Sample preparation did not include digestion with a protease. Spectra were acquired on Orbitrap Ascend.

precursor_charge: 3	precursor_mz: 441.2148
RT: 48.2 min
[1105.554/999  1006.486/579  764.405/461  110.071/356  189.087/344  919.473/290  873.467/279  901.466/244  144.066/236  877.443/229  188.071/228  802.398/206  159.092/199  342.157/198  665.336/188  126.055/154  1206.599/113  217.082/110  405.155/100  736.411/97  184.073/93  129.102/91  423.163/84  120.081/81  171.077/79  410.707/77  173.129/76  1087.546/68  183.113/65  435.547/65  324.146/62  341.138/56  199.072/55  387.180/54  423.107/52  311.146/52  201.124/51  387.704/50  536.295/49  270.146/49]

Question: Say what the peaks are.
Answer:
y2 +HW: 342.157
y6: 877.443
y7 +E: 1006.486
y8 +V: 1105.554
y9 +T: 1206.599
b2 +DT: 217.082
y2-H2O: 324.146
y8-H2O: 1087.546
b2-H2O: 199.072
a2: 189.087
internal TV-CO: 173.129
internal TV-H2O: 183.113
internal TV: 201.124
internal LREH: 536.295
imm(H): 110.071
imm(W): 159.092

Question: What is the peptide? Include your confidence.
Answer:
- DTVELREHHW, probability 99%

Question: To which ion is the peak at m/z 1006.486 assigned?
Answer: It is y7 at m/z 1006.486: the last 7 residues (ELREHHW), charge 1+.

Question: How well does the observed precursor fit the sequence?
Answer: The mass error is +1.1 ppm, as the calculated m/z is 441.2143.

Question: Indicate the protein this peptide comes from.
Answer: Eukaryotic translation initiation factor 4 gamma 2 (EIF4G2, P78344), residues 300 to 309.

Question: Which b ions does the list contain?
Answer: b2.